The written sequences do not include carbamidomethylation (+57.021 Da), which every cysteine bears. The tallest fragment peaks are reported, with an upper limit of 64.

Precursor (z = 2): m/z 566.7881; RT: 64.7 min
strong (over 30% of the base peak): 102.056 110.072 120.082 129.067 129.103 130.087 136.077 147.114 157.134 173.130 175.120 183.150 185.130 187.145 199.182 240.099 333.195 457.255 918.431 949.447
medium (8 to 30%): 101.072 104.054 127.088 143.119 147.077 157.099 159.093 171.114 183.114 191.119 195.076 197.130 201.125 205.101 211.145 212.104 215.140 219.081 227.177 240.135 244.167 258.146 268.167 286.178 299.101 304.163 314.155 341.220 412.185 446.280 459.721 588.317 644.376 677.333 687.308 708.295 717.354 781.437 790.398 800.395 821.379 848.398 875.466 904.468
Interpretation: EQNDSIIWK - 98%
Modifications: none
Mass error: +4.9 ppm
Bonds covered: 4 of 8
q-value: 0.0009
From protein: Protein transport protein SEC24 (SEC24, Q5AQ76)
Measured neutral mass: 1131.562 Da
Order not fixed by the main ion series: E1-Q2, N3-I6
What each peak is:
101.07	imm(Q)
102.06	a1
129.10	y1-H2O
130.09	y1-NH3
147.11	y1
159.09	imm(W)
240.10	b2-H2O
333.20	y2
446.28	y3
687.31	b6
800.40	b7
875.47	y7

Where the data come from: Sample organism: Candida albicans. Recorded for this sample: material: isolated mitochondria; extract: FASP trypsin digest. Digested with trypsin. Data were collected with HCD fragmentation on LTQ Orbitrap Elite.